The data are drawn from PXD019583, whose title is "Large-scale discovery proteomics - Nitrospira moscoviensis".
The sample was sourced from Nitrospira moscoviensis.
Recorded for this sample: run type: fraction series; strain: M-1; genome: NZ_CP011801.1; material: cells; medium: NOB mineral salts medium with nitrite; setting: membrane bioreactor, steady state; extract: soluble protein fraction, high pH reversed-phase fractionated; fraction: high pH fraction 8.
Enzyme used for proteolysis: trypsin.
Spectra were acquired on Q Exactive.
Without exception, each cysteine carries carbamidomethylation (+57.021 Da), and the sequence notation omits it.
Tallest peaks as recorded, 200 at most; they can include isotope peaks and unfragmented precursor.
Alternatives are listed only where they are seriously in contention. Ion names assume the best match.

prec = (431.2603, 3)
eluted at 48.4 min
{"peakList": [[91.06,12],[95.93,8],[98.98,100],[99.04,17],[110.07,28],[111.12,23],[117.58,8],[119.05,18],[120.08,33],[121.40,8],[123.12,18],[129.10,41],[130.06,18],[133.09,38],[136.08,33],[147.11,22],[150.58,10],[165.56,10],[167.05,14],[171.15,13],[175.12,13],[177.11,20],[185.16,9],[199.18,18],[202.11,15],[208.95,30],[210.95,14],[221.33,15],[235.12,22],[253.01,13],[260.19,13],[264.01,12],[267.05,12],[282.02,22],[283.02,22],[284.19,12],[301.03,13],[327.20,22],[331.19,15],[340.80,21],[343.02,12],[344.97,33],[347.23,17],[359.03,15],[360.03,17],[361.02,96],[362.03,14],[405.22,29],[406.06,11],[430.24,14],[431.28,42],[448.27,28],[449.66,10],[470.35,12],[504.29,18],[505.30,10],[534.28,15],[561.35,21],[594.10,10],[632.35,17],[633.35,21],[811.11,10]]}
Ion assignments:
ion	m/z
immonium H	110.07
y1-H2O	129.10
y1	147.11
b2	235.12
y2	260.19
y3	347.23
b4	405.22
y4	448.27
b5	504.29
y5	561.35
b7	632.35
Interpretation: HPVAVAGVLTSLK - high
Precursor error: -5.3 ppm
Intensity explained: 20%
Bond coverage: 9 of 12
From protein: GTP pyrophosphokinase (relA, A0A0K2GGB9)
Position in protein: 53-65
Taxon: Nitrospira moscoviensis
Precursor neutral mass: 1290.759 Da